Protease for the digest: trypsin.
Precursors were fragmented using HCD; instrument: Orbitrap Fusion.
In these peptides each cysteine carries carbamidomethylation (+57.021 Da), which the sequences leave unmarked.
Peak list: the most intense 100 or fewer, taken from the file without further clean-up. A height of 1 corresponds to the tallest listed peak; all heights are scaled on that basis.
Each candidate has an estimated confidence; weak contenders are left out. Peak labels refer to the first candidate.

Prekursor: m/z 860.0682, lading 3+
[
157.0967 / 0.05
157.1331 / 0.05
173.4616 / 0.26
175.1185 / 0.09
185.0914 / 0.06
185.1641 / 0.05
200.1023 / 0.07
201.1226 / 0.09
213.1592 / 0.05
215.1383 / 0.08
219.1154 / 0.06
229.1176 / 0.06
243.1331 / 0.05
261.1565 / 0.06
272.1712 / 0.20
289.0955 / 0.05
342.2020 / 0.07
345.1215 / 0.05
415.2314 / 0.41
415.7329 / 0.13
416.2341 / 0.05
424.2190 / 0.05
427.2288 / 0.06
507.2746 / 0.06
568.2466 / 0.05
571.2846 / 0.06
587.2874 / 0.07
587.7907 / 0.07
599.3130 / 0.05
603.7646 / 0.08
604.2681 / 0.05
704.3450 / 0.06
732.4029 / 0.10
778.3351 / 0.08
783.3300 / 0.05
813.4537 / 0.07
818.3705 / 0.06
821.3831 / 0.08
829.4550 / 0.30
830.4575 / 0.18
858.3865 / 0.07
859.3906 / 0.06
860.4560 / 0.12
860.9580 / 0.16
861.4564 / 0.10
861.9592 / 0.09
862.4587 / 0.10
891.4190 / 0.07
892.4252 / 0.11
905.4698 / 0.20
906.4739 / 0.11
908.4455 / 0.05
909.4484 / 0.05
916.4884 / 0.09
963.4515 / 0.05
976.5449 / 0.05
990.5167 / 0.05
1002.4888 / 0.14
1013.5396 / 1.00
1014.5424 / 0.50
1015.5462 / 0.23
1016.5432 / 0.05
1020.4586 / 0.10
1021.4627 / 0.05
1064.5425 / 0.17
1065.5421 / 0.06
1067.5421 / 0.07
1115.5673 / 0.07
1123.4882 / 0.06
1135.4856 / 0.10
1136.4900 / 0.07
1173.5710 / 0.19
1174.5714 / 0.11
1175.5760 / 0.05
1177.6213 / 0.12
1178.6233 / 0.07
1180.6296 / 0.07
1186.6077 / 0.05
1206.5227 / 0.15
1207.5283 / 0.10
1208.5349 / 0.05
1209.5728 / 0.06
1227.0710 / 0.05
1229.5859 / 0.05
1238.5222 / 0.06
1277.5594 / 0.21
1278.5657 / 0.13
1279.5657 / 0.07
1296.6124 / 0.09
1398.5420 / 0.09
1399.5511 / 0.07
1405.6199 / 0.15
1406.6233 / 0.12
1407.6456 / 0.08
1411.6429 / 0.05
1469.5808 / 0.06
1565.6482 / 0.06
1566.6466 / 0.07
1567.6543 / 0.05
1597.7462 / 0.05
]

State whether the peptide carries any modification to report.
No modification to report.

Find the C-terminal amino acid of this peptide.
Residue: arginine (R).

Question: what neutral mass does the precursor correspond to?
The value is 2577.183 Da, the product of (m/z − 1.00728) and 3.

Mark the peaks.
y1 +R 175.1185; y2 +P 272.1712; y6 732.4029; y7 +P 829.4550; y7++ 415.2314; y8 +S 916.4884; y9 +P 1013.5396; y9++ 507.2746; y10 +C 1173.5710; y10++ 587.2874; b6 778.3351; b7 +L 891.4190; b8 +E 1020.4586; b9 +D 1135.4856; b9++ 568.2466; b10 +A 1206.5227; b10++ 603.7646; b11 +A 1277.5594; b12 +Q 1405.6199; b13 +C 1565.6482; b13++ 783.3300; y16-NH3++ 892.4252; int. PS-CO 157.0967; int. PS 185.0914; int. AQ 200.1023; int. LE-CO 215.1383; int. LE 243.1331; int. QC 289.0955; int. CPS 345.1215; y7++ M+1 415.7329; y7++ M+2 416.2341; y10++ M+1 587.7907; b10++ M+1 604.2681; y7 M+1 830.4575; y9 M+1 1014.5424; y9 M+2 1015.5462; y9 M+3 1016.5432; b8 M+1 1021.4627; b9 M+1 1136.4900; y10 M+1 1174.5714; y10 M+2 1175.5760; b10 M+1 1207.5283; b10 M+2 1208.5349; b11 M+1 1278.5657; b11 M+2 1279.5657; b12 M+1 1406.6233; b13 M+1 1566.6466; b13 M+2 1567.6543

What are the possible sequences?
{"GIFCHYLEDAAQCPSPPSYIPR": 0.99}

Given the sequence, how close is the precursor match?
Taking 860.0666 as the calculated m/z, the error equals +1.8 ppm.

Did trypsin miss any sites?
No missed sites.